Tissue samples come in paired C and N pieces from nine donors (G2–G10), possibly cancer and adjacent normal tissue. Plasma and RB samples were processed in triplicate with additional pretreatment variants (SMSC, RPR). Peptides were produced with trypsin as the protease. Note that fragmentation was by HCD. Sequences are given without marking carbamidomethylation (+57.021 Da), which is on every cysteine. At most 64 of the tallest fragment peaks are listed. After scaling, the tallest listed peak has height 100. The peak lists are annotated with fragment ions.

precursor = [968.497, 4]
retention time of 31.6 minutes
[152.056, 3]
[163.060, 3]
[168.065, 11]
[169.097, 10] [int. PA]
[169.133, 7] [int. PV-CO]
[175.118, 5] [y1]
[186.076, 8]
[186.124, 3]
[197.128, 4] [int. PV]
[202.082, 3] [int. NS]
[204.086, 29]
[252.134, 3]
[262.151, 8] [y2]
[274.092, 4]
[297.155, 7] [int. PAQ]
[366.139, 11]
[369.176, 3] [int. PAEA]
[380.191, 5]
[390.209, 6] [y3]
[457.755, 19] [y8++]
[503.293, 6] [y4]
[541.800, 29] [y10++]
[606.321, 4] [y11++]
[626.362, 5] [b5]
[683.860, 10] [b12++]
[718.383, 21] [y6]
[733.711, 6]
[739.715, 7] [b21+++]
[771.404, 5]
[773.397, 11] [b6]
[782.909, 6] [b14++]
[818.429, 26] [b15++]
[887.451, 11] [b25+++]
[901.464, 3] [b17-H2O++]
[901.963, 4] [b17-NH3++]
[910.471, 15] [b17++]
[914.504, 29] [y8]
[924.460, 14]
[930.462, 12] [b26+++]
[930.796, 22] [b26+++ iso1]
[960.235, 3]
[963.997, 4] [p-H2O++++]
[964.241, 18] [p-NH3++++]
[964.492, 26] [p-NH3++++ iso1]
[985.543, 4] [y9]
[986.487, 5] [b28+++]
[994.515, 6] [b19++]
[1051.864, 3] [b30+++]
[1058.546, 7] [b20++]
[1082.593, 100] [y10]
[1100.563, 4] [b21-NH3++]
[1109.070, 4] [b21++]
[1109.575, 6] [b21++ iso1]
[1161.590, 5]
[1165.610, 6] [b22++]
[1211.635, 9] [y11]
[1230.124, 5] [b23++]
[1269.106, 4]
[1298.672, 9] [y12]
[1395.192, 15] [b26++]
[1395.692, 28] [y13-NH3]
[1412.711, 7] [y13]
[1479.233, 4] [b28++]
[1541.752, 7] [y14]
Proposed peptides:
1. RVEIQM(ox)PKPAEAPTAPSPAQTLENSEPAPVSQLQSR (confidence 99%)
Elemental formula: C165H272N48O57S
Bond coverage: 21 of 35
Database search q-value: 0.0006
Neutral mass: 3869.959 Da